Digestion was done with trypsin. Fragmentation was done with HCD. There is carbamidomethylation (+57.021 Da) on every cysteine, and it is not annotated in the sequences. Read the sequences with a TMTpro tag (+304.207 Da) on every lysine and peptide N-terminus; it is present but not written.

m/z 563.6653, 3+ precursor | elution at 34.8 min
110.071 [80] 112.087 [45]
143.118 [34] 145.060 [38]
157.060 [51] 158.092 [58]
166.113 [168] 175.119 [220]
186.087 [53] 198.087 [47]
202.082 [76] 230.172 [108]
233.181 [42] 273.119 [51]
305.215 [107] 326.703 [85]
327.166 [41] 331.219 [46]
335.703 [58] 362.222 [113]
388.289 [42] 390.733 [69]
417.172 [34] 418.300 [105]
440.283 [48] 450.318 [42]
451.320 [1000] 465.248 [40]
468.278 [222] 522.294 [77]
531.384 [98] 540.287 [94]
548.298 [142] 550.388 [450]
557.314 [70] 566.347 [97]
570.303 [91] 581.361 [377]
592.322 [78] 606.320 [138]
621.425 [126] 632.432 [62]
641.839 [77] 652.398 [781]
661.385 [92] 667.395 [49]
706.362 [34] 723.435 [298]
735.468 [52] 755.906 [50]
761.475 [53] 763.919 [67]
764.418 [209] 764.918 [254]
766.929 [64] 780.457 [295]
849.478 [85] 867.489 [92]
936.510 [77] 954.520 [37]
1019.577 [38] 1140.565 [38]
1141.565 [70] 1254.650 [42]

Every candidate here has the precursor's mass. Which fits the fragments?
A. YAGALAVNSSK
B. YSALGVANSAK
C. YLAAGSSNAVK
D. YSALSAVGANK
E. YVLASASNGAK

The answer is C. Matching b and y ions: 3 for A, 4 for B, 11 for C, 2 for D and 4 for E.

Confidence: 99%
Interpreted peaks:
mz,ion
451.320,y1
550.388,y2
621.425,y3
735.468,y4
468.278,b1
581.361,b2
652.398,b3
723.435,b4
780.457,b5
867.489,b6
954.520,b7
1019.577,y8-H2O
849.478,b6-H2O
936.510,b7-H2O
440.283,a1
145.060,int(GS)
158.092,int(NA-CO)
186.087,int(NA)
202.082,int(SN)
273.119,int(SNA)
305.215,intact tag